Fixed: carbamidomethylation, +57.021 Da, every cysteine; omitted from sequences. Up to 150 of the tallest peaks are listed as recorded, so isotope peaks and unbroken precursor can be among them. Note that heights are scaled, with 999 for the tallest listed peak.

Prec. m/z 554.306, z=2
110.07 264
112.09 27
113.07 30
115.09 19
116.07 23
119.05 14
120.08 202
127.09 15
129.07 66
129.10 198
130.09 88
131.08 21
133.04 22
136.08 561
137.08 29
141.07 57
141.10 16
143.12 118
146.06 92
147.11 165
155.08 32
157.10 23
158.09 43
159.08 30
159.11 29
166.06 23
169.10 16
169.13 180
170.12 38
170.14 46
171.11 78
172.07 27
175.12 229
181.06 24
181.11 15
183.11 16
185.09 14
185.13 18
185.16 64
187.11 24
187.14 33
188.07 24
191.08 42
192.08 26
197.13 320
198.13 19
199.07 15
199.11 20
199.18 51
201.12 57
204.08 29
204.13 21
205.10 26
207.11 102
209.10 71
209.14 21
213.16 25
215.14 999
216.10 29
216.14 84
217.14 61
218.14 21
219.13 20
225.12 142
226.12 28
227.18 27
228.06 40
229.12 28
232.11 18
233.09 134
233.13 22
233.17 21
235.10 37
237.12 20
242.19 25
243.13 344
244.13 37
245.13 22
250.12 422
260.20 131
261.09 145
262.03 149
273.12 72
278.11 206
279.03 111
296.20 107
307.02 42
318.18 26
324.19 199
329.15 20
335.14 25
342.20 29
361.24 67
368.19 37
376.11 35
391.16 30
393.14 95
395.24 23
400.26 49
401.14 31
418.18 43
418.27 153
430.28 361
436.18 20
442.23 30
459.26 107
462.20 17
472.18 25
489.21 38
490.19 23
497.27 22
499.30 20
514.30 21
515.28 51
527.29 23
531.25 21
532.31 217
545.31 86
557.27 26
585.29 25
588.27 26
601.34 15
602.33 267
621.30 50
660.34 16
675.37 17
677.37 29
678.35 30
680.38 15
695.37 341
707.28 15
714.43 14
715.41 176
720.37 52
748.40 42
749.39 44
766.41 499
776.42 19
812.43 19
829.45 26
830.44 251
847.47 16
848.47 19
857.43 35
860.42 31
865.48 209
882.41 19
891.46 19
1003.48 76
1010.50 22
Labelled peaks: 147.11 y1 +K; 260.20 y2 +L; 361.24 y3 +T; 418.27 y4 +G; 532.31 y5 +N; 695.37 y6 +Y; 766.41 y7 +A; 865.48 y8 +V; 243.13 b2 +EL; 342.20 b3 +V; 129.10 y1-H2O; 130.09 y1-NH3; 242.19 y2-H2O; 400.26 y4-H2O; 514.30 y5-H2O; 515.28 y5-NH3; 677.37 y6-H2O; 678.35 y6-NH3; 748.40 y7-H2O; 749.39 y7-NH3; 847.47 y8-H2O; 225.12 b2-H2O; 324.19 b3-H2O; 215.14 a2; 545.31 p-H2O 2+; 131.08 int(GT-CO); 141.07 int(GT-H2O); 143.12 int(VA-CO); 159.08 int(GT); 171.11 int(VA); 172.07 int(NG); 185.16 int(LV-CO); 213.16 int(LV); 250.12 int(YN-CO); 273.12 int(NGT); 278.11 int(YN); 335.14 int(YNG); 436.18 int(YNGT); 136.08 imm. Y; 137.08 imm. Y iso1; 216.14 a2 iso1; 244.13 b2 iso1
Top hit: ELVAYNGTLK [99%]
Mods: none
Calculated mass: 1106.5972 Da
Share of listed intensity explained: 51%
Bonds covered: 8 of 9
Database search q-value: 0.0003

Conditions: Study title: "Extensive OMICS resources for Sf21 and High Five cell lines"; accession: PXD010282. The study's record names Spodoptera frugiperda and Trichoplusia ni. Sample details: strain: Sf21; material: cells; extract: tryptic peptides, high pH reversed-phase prefractionated; method: MaxQuant Andromeda peak list, HCD FTMS. The protease used was trypsin. Multiply charged fragments may be listed at their singly charged m/z, since the data were charge-deconvoluted.